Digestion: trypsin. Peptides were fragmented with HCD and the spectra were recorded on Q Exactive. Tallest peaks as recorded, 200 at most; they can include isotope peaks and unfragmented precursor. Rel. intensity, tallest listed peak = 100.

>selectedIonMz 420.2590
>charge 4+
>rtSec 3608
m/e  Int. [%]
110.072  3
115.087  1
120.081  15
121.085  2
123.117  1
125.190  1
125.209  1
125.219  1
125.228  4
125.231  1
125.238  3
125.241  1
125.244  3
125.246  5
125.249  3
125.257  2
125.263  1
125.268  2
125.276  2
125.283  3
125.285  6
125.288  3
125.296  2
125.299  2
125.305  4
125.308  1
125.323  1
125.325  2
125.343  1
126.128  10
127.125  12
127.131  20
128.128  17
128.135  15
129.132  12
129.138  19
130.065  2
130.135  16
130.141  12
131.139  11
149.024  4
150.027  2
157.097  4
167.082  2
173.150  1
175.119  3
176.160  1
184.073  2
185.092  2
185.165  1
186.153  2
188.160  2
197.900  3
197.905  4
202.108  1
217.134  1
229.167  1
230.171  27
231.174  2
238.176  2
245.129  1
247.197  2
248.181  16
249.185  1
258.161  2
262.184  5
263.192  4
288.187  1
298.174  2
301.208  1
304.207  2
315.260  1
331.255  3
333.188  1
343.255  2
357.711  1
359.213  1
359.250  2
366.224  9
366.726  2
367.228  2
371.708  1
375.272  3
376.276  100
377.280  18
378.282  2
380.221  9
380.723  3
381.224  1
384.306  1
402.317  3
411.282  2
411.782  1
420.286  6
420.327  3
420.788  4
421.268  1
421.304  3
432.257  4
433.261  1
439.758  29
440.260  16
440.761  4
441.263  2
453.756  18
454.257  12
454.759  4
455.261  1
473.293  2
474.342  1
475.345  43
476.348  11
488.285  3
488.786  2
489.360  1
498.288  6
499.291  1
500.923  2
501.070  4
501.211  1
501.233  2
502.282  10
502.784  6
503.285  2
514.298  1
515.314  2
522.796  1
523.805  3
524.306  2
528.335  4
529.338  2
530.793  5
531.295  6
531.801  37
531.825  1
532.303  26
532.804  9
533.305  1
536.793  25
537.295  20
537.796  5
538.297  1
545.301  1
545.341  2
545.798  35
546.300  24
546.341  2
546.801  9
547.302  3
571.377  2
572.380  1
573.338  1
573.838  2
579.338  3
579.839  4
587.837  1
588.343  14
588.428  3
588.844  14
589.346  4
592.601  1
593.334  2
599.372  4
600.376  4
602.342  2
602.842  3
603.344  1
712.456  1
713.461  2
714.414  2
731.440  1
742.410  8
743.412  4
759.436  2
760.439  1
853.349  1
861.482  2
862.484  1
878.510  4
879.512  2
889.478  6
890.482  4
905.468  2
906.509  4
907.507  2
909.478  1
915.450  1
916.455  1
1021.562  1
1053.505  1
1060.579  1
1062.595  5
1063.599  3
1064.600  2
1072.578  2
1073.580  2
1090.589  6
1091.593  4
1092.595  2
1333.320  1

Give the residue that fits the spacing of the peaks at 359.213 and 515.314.
Observed difference: 156.101. Matching residue: arginine (R). Residue mass: 156.101.

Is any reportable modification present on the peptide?
Reportable modification: yes; a TMT 6/10/11-plex tag on the N-terminus and a TMT 6/10/11-plex tag on K10.

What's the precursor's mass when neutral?
1677.007 Da, where the mass equals 4 times (m/z − 1.00728).

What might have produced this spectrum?
(+229.16)-ERPFFPSLVK(+229.16) (0.99)

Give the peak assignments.
y1	376.276
y2	475.345
b7^2	545.798
intact tag	230.171
b7-H2O^2	536.793
b7^2+i	546.300
reporter ion	127.131
b7-H2O^2+i	537.295
reporter ion	129.138
b5^2	453.756
y1+i	377.280
reporter ion	128.128
reporter ion	130.135
reporter ion	128.135
imm. F	120.081
b5^2+i	454.257
reporter ion	129.132
reporter ion	130.141
reporter ion	127.125
y2+i	476.348
reporter ion	131.139
b6^2	502.282
reporter ion	126.128
b7^2+2i	546.801
b4^2	380.221
b4-NH3	742.410
b6^2+i	502.784
b7	1090.589
b5-NH3	889.478
b2-NH3	498.288
a7	1062.595
b7-H2O^2+2i	537.796
PS-CO internal	157.097
a5	878.510
b5	906.509
b5-NH3+i	890.482
b7+i	1091.593
b5^2+2i	454.759
b4-NH3+i	743.412
a7+i	1063.599
b4^2+i	380.723
b8^2+i	602.842
y3	588.428
b7^2+3i	547.302
b6^2+2i	503.285
intact tag+i	231.174
b7-H2O	1072.578
b7+2i	1092.595
b7-H2O+i	1073.580
b8-H2O^2	593.334
b8^2	602.342
a7+2i	1064.600
imm. F+i	121.085
b4	759.436
PS-H2O internal	167.082
y1+2i	378.282
b2	515.314
b3-NH3^2	298.174
b5+i	907.507
y2^2	238.176
b2^2	258.161
y8-NH3^2	573.838
y1-NH3	359.250
a5+i	879.512
PS internal	185.092
b8^2+2i	603.344
PF internal	245.129
b7-H2O^2+3i	538.297
b4+i	760.439
b1	359.213
a4	731.440
b5^2+3i	455.261
b2-NH3+i	499.291
PF-CO internal	217.134
b4^2+2i	381.224
b4-NH3^2	371.708

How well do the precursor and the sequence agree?
Calc. m/z 420.2578, error +2.9 ppm.

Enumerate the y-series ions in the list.
y1, y2 and y3.

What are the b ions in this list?
b1, b2, b4, b5, b6, b7 and b8.